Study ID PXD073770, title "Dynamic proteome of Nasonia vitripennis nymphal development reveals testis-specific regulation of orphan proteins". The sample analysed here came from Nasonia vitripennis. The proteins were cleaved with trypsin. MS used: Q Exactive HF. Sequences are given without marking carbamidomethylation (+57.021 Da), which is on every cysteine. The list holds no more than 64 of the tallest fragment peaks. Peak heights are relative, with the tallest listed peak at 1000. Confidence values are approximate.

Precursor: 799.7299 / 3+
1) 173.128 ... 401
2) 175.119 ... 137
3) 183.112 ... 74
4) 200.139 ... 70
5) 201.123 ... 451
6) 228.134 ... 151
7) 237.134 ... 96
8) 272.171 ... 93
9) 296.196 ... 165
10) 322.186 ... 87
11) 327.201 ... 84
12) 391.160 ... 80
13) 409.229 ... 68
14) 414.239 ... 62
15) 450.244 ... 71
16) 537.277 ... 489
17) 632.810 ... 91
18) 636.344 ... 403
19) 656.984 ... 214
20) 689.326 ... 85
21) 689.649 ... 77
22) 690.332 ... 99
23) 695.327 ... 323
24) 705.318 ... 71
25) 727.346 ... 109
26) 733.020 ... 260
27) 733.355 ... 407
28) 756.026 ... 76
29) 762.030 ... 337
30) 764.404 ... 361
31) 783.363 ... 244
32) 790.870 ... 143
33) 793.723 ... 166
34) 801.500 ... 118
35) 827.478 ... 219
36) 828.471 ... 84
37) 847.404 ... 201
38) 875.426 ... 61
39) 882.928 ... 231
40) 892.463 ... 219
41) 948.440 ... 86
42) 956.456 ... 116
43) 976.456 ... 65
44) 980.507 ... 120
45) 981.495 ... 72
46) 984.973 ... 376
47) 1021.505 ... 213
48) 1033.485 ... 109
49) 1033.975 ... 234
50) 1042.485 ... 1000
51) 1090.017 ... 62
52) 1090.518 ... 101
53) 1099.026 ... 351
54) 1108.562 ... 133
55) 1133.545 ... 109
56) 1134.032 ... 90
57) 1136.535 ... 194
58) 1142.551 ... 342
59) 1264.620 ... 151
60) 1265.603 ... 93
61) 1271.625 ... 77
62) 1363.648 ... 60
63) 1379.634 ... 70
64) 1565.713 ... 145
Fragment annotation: 173.128 a2; 175.119 y1; 183.112 b2-H2O; 200.139 AK internal; 201.123 b2; 228.134 QV internal; 296.196 b3-H2O; 322.186 y2; 391.160 N[Deamidated]GFA internal; 450.244 y3; 537.277 y4; 632.810 y10++; 636.344 y5; 690.332 y11++; 695.327 y18+++; 733.020 y19+++; 733.355 y19+++ isotope; 762.030 y20+++; 764.404 y6; 783.363 y13++; 793.723 precursor-H2O+++; 847.404 y14++; 882.928 y15++; 892.463 y7; 956.456 y16++; 976.456 y17-NH3++; 984.973 y17++; 1021.505 y8; 1033.485 y18-H2O++; 1033.975 y18-NH3++; 1042.485 y18++; 1090.017 y19-H2O++; 1090.518 y19-NH3++; 1099.026 y19++; 1133.545 b11; 1134.032 y20-NH3++; 1136.535 y9; 1142.551 y20++; 1264.620 y10; 1565.713 y13
Top hit: ISLN[Deamidated]GFAKGEDKDEQQVSQFR
Conf.: confident, 99%
PTMs: deamidation on N4
Formula: C103H161N29O37
Monoisotopic mass: 2396.1608 Da
Backbone bonds with an ion: 19 of 20
Protein's organism: Nasonia vitripennis